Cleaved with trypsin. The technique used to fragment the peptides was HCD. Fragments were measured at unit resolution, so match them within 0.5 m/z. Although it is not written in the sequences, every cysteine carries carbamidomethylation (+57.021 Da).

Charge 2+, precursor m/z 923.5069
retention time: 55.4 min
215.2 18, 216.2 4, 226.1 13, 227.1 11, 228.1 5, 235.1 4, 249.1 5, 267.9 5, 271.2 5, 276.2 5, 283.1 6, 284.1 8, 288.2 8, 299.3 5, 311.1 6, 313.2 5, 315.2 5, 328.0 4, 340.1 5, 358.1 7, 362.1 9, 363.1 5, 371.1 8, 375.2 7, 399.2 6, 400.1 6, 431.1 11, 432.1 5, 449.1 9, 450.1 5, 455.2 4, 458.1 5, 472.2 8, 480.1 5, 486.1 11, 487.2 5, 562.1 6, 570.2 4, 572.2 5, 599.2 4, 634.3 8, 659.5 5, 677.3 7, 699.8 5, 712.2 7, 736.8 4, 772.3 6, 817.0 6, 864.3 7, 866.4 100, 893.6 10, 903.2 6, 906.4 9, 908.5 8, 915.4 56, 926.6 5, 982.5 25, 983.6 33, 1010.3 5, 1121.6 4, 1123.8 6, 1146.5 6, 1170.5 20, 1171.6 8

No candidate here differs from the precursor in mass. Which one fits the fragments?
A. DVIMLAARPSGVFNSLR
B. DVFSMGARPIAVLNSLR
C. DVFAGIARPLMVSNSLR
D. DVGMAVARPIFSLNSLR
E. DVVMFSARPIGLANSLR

DVFSMGARPIAVLNSLR, option B. b and y ions that find a matching peak: 7 for A, 13 for B, 7 for C, 7 for D and 6 for E.

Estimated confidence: secure
Peak identities: 215.2 is b2; 271.2 is y2-17; 288.2 is y2; 358.1 is y3-17; 362.1 is b3; 375.2 is y3; 431.1 is b4-18; 449.1 is b4; 562.1 is b5-18; 772.3 is y7; 864.3 is b8; 866.4 is y16^2; 915.4 is parent-17^2; 982.5 is y9; 1121.6 is y10-17